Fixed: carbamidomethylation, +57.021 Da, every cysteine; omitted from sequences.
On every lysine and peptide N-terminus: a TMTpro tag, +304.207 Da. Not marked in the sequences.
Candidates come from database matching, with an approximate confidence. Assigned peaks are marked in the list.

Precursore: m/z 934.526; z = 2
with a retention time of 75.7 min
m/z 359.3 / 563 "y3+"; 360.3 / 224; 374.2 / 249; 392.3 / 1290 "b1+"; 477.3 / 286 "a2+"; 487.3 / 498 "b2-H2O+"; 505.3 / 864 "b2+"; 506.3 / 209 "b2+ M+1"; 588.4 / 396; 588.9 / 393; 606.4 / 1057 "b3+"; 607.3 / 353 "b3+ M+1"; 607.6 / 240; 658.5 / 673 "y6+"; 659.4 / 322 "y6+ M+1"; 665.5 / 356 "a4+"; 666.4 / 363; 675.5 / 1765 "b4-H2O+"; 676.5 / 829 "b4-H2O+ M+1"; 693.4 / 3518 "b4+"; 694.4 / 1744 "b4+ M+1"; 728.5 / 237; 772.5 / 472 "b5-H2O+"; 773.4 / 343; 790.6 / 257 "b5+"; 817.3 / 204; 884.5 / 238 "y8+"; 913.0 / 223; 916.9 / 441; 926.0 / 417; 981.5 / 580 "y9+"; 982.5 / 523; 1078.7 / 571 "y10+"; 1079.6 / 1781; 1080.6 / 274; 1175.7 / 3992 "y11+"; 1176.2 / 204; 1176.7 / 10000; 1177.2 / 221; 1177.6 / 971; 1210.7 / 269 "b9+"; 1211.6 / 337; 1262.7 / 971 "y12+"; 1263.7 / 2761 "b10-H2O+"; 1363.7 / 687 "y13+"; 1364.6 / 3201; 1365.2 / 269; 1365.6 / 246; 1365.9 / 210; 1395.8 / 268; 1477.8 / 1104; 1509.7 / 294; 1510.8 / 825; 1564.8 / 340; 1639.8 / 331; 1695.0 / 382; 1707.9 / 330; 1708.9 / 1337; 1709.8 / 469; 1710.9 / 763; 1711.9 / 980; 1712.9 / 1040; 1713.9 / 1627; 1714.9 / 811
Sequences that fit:
#1 SITSPPPPEALDALR (0.99)
Chemical formula: C77[13C]7H139N19[15N]2O26; Calculated monoisotopic mass: 1867.0376 Da; Explained intensity: 43%; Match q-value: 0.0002; Source protein: Transcriptional regulator, AraC family (KY5_2932, A0A291Q826); Organism: Streptomyces formicae; Neutral mass: 1867.037 Da; Residues the ladder does not order: P8-E9, A10-D12, A13-R15

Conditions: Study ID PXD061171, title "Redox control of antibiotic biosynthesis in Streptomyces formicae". The sample analysed here came from Streptomyces formicae. Sample conditions: material: whole-cell biomass; medium: SFM agar; time: 5 days growth. Cleaved with trypsin. Instrument: Orbitrap Eclipse; fragmentation: CID. MS2 resolution: low (0.5 m/z tolerance).